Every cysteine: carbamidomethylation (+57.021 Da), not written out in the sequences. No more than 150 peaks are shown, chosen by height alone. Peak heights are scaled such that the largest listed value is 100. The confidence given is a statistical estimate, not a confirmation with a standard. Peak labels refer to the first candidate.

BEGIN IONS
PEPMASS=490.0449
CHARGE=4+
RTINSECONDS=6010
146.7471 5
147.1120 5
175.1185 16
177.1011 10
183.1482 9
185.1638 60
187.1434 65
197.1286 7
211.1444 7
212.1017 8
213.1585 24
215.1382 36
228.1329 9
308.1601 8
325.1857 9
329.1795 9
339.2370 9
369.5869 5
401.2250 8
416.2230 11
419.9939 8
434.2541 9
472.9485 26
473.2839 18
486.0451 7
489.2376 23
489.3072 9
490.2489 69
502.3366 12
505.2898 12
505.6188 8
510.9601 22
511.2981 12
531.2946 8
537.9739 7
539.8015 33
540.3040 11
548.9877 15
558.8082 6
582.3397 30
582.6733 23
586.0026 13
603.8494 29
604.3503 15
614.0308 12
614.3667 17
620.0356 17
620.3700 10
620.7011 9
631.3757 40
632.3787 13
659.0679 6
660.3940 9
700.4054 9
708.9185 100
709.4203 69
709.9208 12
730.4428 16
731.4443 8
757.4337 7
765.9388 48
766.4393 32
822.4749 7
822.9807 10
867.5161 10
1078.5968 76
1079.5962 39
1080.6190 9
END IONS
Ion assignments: 175.1185 [y1] | 502.3366 [y4] | 631.3757 [y5] | 730.4428 [y6] | 434.2541 [y7++] | 1078.5968 [y9] | 539.8015 [y9++] | 603.8494 [y10++] | 660.3940 [y11++] | 708.9185 [y12++] | 472.9485 [y12+++] | 765.9388 [y13++] | 510.9601 [y13+++] | 822.4749 [y14++] | 582.3397 [y15+++] | 620.0356 [y16+++] | 213.1585 [b2] | 614.3667 [b11++] | 531.2946 [y9-NH3++] | 700.4054 [y12-NH3++] | 757.4337 [y13-NH3++] | 185.1638 [a2] | 183.1482 [PL-CO internal] | 187.1434 [LT-CO internal] | 197.1286 [LT-H2O internal] | 211.1444 [PL internal] | 212.1017 [NP internal] | 215.1382 [LT internal] | 228.1329 [LN internal] | 325.1857 [LNP internal] | 329.1795 [TLN internal] | 339.2370 [PLK internal] | 473.2839 [y12+++ isotope] | 511.2981 [y13+++ isotope] | 540.3040 [y9++ isotope] | 582.6733 [y15+++ isotope] | 604.3503 [y10++ isotope] | 620.3700 [y16+++ isotope] | 620.7011 [y16+++ 2nd isotope] | 632.3787 [y5 isotope] | 709.4203 [y12++ isotope] | 709.9208 [y12++ 2nd isotope] | 731.4443 [y6 isotope] | 766.4393 [y13++ isotope] | 822.9807 [y14++ isotope] | 1079.5962 [y9 isotope]
Peptide call: VLTLNPLKPNHVETLLR (confidence 99%)
Modified residues: none
Formula: C89H153N25O24
Monoisotopic mass: 1956.1520 Da
Intensity explained: 80%
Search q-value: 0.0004
Measured neutral mass: 1956.150 Da
Order taken from the database: P9-N10, T14-L16

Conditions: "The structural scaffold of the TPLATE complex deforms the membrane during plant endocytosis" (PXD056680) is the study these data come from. In terms of species, the sample is from Arabidopsis thaliana. The proteins were cleaved with trypsin.